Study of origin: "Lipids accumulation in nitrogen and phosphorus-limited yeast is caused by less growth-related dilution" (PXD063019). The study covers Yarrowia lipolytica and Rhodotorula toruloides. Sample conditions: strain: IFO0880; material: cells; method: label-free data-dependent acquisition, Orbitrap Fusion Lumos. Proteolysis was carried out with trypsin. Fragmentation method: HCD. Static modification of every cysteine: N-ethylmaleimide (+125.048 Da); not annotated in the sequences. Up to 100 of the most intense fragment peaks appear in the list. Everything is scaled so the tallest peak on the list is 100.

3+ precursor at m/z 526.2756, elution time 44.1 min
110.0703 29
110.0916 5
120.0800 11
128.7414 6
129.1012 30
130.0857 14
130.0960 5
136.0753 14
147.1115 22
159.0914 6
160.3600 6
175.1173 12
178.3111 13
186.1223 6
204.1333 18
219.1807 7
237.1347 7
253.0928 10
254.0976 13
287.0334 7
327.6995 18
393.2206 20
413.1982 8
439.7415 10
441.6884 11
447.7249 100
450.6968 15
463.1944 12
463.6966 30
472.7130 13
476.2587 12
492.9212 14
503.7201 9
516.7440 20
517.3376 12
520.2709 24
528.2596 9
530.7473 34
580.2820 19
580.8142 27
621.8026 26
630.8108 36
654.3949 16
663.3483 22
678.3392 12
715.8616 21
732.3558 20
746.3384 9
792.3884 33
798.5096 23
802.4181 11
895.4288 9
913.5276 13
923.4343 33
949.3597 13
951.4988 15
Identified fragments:
* 147.1115 = y1+
* 204.1333 = y2+
* 517.3376 = y5+
* 654.3949 = y6+
* 327.6995 = y6++
* 393.2206 = y7++
* 186.1223 = b3++
* 663.3483 = b5+
* 792.3884 = b6+
* 923.4343 = b7+
* 530.7473 = b8++
* 580.2820 = b9++
* 630.8108 = b10++
* 715.8616 = b12++
* 129.1012 = y1-H2O+
* 130.0857 = y1-NH3+
* 621.8026 = b10-H2O++
* 678.3392 = b11-H2O++
* 895.4288 = a7+
* 520.2709 = parent-H2O+++
* 237.1347 = internal HV
* 110.0703 = H immonium
* 136.0753 = Y immonium
Proposed peptide: RITYEEMHVTIGK
Confidence in the match: secure
Calculated monoisotopic mass: 1575.8079 Da
Share of listed intensity explained: 49%
Cleavages seen: 9 of 12
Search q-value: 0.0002